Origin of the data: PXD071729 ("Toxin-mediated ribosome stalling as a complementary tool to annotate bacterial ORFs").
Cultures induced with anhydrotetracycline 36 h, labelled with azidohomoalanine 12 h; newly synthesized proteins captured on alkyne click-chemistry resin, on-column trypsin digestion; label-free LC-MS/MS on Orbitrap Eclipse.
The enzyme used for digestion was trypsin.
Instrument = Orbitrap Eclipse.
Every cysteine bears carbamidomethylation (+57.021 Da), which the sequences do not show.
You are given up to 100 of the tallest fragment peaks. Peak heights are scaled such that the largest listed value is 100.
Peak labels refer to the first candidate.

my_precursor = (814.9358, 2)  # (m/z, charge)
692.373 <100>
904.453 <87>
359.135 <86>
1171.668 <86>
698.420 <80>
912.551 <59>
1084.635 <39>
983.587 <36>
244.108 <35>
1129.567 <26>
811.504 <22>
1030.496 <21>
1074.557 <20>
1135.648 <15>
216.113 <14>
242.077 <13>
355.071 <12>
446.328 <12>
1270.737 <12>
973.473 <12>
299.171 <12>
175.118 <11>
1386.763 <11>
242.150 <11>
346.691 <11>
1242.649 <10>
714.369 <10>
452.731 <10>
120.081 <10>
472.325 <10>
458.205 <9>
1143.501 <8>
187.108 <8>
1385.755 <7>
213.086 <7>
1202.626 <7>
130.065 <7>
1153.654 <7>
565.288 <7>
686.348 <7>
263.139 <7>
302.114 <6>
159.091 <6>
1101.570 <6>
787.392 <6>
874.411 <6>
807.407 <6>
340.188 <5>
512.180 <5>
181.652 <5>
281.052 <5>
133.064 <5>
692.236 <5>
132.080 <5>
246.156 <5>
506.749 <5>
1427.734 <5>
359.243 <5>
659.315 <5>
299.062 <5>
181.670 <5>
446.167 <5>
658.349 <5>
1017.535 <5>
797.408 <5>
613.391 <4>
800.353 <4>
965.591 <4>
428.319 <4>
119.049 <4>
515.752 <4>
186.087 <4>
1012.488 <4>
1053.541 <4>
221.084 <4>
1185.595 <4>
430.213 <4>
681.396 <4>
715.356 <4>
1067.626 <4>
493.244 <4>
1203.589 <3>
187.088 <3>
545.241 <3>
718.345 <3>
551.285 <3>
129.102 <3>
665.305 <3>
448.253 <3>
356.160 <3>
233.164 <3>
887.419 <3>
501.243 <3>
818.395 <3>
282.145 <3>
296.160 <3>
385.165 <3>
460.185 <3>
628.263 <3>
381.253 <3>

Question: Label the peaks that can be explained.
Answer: {"175.118": "y1", "246.156": "y2", "359.243": "y3", "472.325": "y4", "698.420": "y6", "811.504": "y7", "912.551": "y8", "983.587": "y9", "1084.635": "y10", "1171.668": "y11", "1270.737": "y12", "1385.755": "y13", "244.108": "b2", "359.135": "b3", "458.205": "b4", "545.241": "b5", "681.396": "y6-17", "1153.654": "y11-18", "800.353": "b8-18", "216.113": "a2", "187.108": "VS internal", "302.114": "WD internal", "340.188": "LPE internal", "159.091": "imm(W)", "1386.763": "y13 iso1"}

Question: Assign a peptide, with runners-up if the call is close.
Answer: GWDVSTATLPELLAR
Match confidence: 0.99
Likely co-fragmented peptide: TSSVFHTNVGVLQGLPDPFTATR (3+, m/z 815.42): y4 448.253, b6 659.315, y6 692.373, b8 874.411, y8 904.453, b9 973.473, y9 1017.535, b10 1030.496, y10 1074.557, b11 1129.567, b12 1242.649, b14 1427.734